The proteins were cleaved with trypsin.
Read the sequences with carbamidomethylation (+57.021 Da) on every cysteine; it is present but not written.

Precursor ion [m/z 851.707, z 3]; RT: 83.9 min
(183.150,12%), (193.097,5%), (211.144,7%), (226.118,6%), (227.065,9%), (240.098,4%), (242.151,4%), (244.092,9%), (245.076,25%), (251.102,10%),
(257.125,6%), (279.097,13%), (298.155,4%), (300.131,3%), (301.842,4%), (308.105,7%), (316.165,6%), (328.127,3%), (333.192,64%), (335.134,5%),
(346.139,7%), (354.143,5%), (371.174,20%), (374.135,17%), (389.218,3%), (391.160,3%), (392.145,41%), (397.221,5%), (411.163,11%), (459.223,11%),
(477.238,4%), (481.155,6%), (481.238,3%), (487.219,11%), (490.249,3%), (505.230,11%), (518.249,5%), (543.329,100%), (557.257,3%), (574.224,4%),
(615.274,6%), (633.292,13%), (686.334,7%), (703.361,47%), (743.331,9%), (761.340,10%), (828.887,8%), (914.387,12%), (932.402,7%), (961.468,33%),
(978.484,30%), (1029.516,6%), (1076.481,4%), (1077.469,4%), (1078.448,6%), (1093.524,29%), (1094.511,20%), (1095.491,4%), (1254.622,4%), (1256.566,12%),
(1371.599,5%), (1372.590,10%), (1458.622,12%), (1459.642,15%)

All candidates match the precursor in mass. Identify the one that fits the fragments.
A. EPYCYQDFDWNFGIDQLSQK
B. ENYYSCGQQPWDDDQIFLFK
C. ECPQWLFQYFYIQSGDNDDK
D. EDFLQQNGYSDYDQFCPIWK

EDFLQQNGYSDYDQFCPIWK, option D.

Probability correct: 99%
Identified fragments:
y4 543.329
y2 333.192
y5 703.361
b3 392.145
y7-NH3 961.468
y7 978.484
y8 1093.524
b2 245.076
internal-CPI 371.174
b3-H2O 374.135
b5 633.292
internal-DY 279.097
y9 1256.566
y11 1458.622
b8-H2O 914.387
internal-PI-CO 183.150
b4 505.230
b4-H2O 487.219
b6 761.340
internal-YS 251.102
b6-H2O 743.331
internal-DQ 244.092
b2-H2O 227.065
internal-FC 308.105
b8 932.402
y5-NH3 686.334
internal-PI 211.144
internal-SDYD 481.155
internal-QQ 257.125
b9-NH3 1078.448
y2-NH3 316.165
b5-H2O 615.274
internal-NGY 335.134
y10 1371.599
internal-PIW 397.221
internal-LQ 242.151
b9 1095.491
y8-NH3 1076.481
a4 477.238
b9-H2O 1077.469
internal-DQF 391.160
y7-NH3(2+) 481.238
internal-FLQ 389.218
internal-CPIW 557.257
internal-QNG 300.131